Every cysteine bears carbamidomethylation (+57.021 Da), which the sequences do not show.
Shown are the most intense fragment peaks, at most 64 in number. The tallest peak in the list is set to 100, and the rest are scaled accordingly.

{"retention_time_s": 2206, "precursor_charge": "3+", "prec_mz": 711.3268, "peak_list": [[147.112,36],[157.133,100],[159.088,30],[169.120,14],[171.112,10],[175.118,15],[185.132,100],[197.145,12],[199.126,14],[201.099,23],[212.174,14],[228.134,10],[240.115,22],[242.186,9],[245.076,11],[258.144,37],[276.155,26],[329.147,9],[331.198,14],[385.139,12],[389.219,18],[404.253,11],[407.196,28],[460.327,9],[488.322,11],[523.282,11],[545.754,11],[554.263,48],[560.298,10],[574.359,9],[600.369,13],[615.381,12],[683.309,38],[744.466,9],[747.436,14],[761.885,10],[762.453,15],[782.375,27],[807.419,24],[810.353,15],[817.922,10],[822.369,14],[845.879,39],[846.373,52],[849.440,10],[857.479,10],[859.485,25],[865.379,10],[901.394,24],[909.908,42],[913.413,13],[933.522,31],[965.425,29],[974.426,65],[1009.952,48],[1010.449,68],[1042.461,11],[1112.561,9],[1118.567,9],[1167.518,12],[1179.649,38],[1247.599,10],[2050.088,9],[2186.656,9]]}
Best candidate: LAEQAERYEEMVEFMEK
Posterior probability: 99%
Close rivals: none
Modified residues: none | Error: -0.8 ppm | Share of listed intensity explained: 49% | Precursor neutral mass: 2130.959 Da | Stretches of unproven order: E6-E9
Labelled peaks:
157.133 → a2+
1010.449 → y16++ isotope
974.426 → y15++
1009.952 → y16++
554.263 → y4+
909.908 → y14++
845.879 → y13++
683.309 → y5+
258.144 → y2-H2O+
147.112 → y1+
965.425 → y15-H2O++
407.196 → y3+
782.375 → y6+
276.155 → y2+
901.394 → y14-NH3++
810.353 → y12++
913.413 → y7+
1042.461 → y8+
545.754 → b9++
329.147 → int(AEQ)

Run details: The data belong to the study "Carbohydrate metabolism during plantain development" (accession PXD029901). Sample: Musa AAB Group. Fruit pulp proteomes of two plantain banana cultivars were followed from bunch emergence to maturity to study starch and sugar synthesis and breakdown. Five plants per cultivar were sampled repeatedly, one fruit per plant, at successive weeks after bunch emergence (6 to 12 weeks analysed by proteomics), combined with metabolite quantification and flux modelling. Recorded for this sample: material: fruit pulp; extract: phenol extraction, ammonium acetate precipitation, tryptic digest. Cleavage enzyme: trypsin. The mass spectrometer used for acquisition was Q Exactive.